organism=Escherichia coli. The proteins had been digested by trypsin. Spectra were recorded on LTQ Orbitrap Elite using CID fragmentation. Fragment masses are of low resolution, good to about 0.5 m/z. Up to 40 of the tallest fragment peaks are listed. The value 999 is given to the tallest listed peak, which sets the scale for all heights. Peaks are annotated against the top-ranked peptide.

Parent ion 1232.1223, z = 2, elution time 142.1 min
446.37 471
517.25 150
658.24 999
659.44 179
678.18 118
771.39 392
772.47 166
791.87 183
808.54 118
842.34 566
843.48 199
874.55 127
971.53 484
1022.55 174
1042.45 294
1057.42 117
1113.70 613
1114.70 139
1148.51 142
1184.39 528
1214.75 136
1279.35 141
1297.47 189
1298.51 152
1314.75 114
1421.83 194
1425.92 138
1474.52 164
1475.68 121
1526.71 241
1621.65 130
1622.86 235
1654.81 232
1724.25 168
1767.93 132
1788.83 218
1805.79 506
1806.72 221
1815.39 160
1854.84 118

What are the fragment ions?
446.37 = y4 | 658.24 = y6 | 678.18 = b6-H2O | 771.39 = y7 | 772.47 = y7 13C | 842.34 = y8 | 843.48 = y8 13C | 971.53 = y9 | 1042.45 = y10 | 1113.70 = y11 | 1114.70 = y11 13C | 1148.51 = b10-H2O | 1184.39 = y12 | 1279.35 = b11 | 1297.47 = y13 | 1298.51 = y13 13C | 1421.83 = b13 | 1425.92 = y14 | 1474.52 = b14-H2O | 1526.71 = y15 | 1621.65 = b15 | 1654.81 = y16 | 1767.93 = y17 | 1788.83 = b17-NH3 | 1805.79 = b17 | 1806.72 = b17 13C | 1854.84 = y18

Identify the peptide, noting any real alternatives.
1. AC[Carbamidomethyl]FTESIQTQIAAAEALPDAISR - 0.99

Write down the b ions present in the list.
b11, b13, b15 and b17.

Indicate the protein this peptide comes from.
DnaA initiator-associating protein DiaA (diaA, P66818), residues 7 to 29.